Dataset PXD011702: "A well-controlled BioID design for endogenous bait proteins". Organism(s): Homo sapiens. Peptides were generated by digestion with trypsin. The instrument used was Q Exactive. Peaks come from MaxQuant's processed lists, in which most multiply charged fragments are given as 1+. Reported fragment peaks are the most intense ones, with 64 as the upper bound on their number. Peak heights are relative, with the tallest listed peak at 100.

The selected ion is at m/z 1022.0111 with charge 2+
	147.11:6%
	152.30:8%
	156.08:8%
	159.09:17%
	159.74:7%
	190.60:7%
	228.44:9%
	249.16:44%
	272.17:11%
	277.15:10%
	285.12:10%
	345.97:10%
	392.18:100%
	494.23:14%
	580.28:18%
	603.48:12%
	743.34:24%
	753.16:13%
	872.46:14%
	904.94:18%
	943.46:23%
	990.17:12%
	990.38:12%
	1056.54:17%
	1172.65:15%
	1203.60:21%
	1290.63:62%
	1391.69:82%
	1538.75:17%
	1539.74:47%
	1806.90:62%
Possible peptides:
1. YLDLFTSFISLYNTSMK (prob. 99%)
Monoisotopic mass: 2042.0071 Da; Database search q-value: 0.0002; Source protein: ER lumen protein-retaining receptor 2 (KDELR2, P33947); Location: 48-64; Species: Homo sapiens; Order taken from the database: Y1-L2, S10-L11, N13-M16
Labelled peaks: 147.11 y1+, 580.28 y5+, 743.34 y6+, 943.46 y8+, 1056.54 y9+, 1203.60 y10+, 1290.63 y11+, 1391.69 y12+, 1538.75 y13+, 277.15 b2+, 392.18 b3+, 249.16 a2+